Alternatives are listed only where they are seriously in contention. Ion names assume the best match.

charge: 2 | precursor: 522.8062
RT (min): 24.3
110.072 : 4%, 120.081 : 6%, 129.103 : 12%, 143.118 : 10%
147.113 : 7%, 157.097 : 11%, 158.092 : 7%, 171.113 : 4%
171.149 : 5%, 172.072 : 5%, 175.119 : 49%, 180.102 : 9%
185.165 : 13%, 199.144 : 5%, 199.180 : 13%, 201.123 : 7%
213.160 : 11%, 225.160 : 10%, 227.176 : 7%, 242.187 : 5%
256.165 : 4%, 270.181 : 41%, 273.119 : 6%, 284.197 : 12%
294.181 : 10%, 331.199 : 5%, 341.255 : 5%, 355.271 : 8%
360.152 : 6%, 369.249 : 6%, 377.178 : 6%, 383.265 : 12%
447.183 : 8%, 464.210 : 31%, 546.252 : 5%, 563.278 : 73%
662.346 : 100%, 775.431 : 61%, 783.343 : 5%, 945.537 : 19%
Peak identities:
175.12: y_1 +R
377.18: y_3 +SD
464.21: y_4 +S
563.28: y_5 +V
662.35: y_6 +V
775.43: y_7 +I
945.54: y_9 +GI
157.10: b_2 +VG
270.18: b_3 +I
383.27: b_4 +I
158.09: y_1-NH3
273.12: y_2-NH3
360.15: y_3-NH3
447.18: y_4-NH3
546.25: y_5-NH3
129.10: a_2
242.19: a_3
355.27: a_4
143.12: internal GI-CO
171.11: internal GI
171.15: internal VV-CO
185.17: internal IV-CO
199.14: internal VV
199.18: internal II-CO
213.16: internal IV
227.18: internal II
284.20: internal GII
Hits:
1) VGIIVVSSDR (confidence 0.99)
Modified residues: none | Calculated mass: 1043.5975 Da | Precursor error: +0.3 ppm | From protein: ATP synthase gamma chain (atpG, A0AA91DCS9) | Location: 76-85

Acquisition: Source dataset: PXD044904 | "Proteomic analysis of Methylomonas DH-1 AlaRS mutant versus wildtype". Source species: Methylomonas sp. Sample details: strain: DH-1; material: cells; medium: nitrate mineral salts medium with 20% methane. The protease here was trypsin. For these measurements the instrument was Q Exactive Plus and fragmentation was done by HCD.